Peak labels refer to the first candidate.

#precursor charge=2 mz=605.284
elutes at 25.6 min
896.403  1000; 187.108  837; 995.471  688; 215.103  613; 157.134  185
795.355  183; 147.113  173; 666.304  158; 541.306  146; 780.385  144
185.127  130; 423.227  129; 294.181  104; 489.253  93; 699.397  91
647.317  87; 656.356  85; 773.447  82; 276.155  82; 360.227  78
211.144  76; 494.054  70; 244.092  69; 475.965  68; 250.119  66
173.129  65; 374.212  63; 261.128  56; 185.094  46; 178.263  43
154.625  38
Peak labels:
m/z 147.113: y1
m/z 187.108: a2
m/z 215.103: b2
m/z 244.092: internal-EN
m/z 276.155: y2
m/z 423.227: y3
m/z 666.304: y5
m/z 795.355: y6
m/z 896.403: y7
m/z 995.471: y8
Proposed peptide: DVVTENEFEK
Confidence in the match: 0.99
Matched intensity: 68%
Bonds covered: 7 of 9
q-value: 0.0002
Measured neutral mass: 1208.553 Da
Residues whose order the peaks leave open: D1-V2, N6-E7

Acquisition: Derived from Arabidopsis thaliana. Digestion: trypsin.